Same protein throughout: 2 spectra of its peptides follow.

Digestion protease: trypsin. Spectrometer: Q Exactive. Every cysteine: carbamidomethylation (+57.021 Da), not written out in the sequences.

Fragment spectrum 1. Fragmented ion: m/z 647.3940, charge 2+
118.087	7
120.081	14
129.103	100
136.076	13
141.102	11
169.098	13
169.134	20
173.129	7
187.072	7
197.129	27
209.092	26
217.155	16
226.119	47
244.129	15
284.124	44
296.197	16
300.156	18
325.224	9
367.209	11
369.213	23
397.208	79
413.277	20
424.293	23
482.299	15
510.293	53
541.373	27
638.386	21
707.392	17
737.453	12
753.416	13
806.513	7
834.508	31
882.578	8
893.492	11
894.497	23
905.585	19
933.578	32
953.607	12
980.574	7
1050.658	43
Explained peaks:
m/z 118.087: y1
m/z 217.155: y2
m/z 226.119: b2-H2O
m/z 244.129: b2
m/z 284.124: int PAD
m/z 296.197: int PVV
m/z 300.156: int ADL
m/z 325.224: int KPV
m/z 397.208: int PADL
m/z 413.277: y4
m/z 424.293: int KPVV
m/z 510.293: int PADLI
m/z 541.373: y5
m/z 638.386: parent-H2O++
m/z 753.416: b7
m/z 953.607: y9
m/z 1050.658: y10
Call: DKPADLIKPVVV, probability 0.99

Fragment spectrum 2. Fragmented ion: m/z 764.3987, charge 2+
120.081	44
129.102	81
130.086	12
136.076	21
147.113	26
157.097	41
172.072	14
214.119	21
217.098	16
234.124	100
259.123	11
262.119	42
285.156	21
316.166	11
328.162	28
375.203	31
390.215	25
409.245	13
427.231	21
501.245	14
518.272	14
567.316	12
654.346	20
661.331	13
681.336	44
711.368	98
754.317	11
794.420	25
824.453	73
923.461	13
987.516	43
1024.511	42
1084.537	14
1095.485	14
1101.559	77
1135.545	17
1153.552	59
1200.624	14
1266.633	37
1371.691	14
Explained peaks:
m/z 129.102: a1
m/z 130.086: y1-NH3
m/z 136.076: imm(Y)
m/z 147.113: y1
m/z 157.097: b1
m/z 172.072: int GN
m/z 214.119: b2
m/z 328.162: b3
m/z 409.245: y3
m/z 427.231: b4
m/z 567.316: y5
m/z 654.346: y6
m/z 711.368: y7
m/z 824.453: y8
m/z 987.516: y9
m/z 1084.537: y10-NH3
m/z 1101.559: y10
m/z 1200.624: y11
m/z 1371.691: y13
Call: [Carbamyl]-IGNVNYLGSGTYVK, probability 0.85

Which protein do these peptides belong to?
NAD(P)-dependent alcohol dehydrogenase (adh, A0A0B7H1Q9, Treponema phagedenis).

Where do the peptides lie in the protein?
IGNVNYLGSGTYVK (262-275), DKPADLIKPVVV (339-350).

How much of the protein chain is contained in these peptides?
26 of 351 residues (7%).